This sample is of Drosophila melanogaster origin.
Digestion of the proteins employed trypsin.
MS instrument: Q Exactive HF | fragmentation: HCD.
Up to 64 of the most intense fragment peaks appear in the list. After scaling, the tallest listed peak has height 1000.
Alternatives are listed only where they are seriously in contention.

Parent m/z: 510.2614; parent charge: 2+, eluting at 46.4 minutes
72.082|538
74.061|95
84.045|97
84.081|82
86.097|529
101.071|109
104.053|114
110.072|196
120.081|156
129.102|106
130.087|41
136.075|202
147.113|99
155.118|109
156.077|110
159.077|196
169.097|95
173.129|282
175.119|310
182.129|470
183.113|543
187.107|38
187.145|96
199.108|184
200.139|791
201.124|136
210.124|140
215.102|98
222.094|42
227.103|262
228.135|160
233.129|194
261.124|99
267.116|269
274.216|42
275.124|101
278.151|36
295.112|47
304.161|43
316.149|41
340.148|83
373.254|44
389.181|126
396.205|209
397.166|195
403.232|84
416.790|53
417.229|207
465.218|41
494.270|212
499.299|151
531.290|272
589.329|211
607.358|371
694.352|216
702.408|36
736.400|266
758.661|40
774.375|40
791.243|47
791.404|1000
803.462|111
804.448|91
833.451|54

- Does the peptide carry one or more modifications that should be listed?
  The answer is no.

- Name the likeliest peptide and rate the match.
  DAPELGYVR
How sure: 0.99

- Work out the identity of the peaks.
  72.082: imm. V
84.045: imm. E-H2O
86.097: imm. L/I
136.075: imm. Y
159.077: a2
175.119: y1
417.229: y7++
494.270: y4
607.358: y5
736.400: y6
833.451: y7

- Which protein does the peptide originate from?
  Nuclear protein localization protein 4 homolog (Npl4, Q9VBP9), residues 439 to 447.

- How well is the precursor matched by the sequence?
  Theory gives m/z 510.2615; the error is then -0.1 ppm.